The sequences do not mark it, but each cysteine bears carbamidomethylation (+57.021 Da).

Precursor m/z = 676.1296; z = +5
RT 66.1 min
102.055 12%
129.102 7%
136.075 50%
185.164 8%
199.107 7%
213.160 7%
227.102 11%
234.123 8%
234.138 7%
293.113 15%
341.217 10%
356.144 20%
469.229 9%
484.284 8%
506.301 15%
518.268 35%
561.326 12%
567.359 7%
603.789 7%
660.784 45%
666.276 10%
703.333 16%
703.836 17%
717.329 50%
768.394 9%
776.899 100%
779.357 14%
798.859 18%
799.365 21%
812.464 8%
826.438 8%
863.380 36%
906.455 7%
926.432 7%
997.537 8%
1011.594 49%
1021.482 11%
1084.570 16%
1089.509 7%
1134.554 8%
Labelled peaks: {"102.055": "immonium E", "129.102": "y_1-H2O+", "136.075": "immonium Y", "199.107": "int. PE-CO", "227.102": "int. PE", "293.113": "int. YE", "356.144": "int. PEE", "469.229": "int. PEEL", "484.284": "y_4+", "518.268": "y_14+++", "660.784": "b_12++", "717.329": "b_13++", "776.899": "y_14++", "798.859": "b_14++", "799.365": "b_14++ 13C", "812.464": "y_7+", "826.438": "y_15++", "863.380": "b_15++", "997.537": "y_9+", "1084.570": "y_10+"}
Match: KM(ox)GEDMHTIGFGIYEVPEELSGQTNIHLSK - 0.45; alternatively KMGEDM(ox)HTIGFGIYEVPEELSGQTNIHLSK - 0.45
These differ only in where the modification sits.
Protein: Calpain-2 catalytic subunit (CAPN2, P17655)
Residues: 421-450

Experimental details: Sample from Homo sapiens. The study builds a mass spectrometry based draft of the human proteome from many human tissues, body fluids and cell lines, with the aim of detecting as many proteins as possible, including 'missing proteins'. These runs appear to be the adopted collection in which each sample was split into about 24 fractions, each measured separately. Proteins were subjected to digestion with trypsin. Spectra were acquired by HCD fragmentation.